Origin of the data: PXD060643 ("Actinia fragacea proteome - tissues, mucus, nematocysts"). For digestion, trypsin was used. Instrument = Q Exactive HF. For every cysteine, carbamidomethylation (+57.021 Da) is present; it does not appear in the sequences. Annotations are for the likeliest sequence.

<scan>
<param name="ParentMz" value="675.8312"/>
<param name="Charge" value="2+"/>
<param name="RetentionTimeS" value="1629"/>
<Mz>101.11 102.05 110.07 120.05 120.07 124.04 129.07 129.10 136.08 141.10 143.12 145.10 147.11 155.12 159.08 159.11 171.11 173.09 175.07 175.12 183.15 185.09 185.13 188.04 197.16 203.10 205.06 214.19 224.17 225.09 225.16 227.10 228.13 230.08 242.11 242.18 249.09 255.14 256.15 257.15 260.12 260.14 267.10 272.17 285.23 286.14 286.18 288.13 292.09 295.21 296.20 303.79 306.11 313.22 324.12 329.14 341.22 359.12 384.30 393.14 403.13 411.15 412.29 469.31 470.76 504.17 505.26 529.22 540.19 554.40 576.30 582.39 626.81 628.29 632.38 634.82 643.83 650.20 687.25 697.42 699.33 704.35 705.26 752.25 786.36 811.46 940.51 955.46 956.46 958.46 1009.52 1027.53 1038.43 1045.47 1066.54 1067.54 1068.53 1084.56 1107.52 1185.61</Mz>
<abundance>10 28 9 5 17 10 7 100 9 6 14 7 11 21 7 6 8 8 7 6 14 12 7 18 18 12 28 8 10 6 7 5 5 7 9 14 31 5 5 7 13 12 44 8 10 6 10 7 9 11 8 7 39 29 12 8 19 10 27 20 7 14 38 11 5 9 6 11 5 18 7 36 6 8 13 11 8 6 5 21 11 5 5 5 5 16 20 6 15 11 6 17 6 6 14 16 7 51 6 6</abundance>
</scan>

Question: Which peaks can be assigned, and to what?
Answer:
120.07	y1
267.10	y2
324.12	y3
411.15	y4
540.19	y5
1038.43	y10
242.18	b2
313.22	b3
412.29	b4
469.31	b5
582.39	b6
697.42	b7
811.46	b8
940.51	b9
470.76	b9^2
1027.53	b10
1084.56	b11
102.05	y1-H2O
203.10	y2-CH4SO
249.09	y2-H2O
260.12	y3-CH4SO
306.11	y3-H2O
393.14	y4-H2O
1045.47	y11-CH4SO
224.17	b2-H2O
225.16	b2-NH3
295.21	b3-H2O
296.20	b3-NH3
1009.52	b10-H2O
1066.54	b11-H2O
1067.54	b11-NH3
101.11	a1
214.19	a2
285.23	a3
384.30	a4
554.40	a6
643.83	prec-CH4SO^2
143.12	int AV-CO
171.11	int AV
185.13	int IA
205.06	int GM(ox)
228.13	int AVG
230.08	int DN
286.14	int GID
292.09	int SGM(ox)
341.22	int IAVG
359.12	int DNE

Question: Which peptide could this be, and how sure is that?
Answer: KIAVGIDNESGM(ox)T (confidence 99%)

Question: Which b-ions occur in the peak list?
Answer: b2, b3, b4, b5, b6, b7, b8, b9, b10 and b11.

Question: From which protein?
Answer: Cytolysin tenebrosin-B (P30834, Actinia tenebrosa), residues 67 to 79.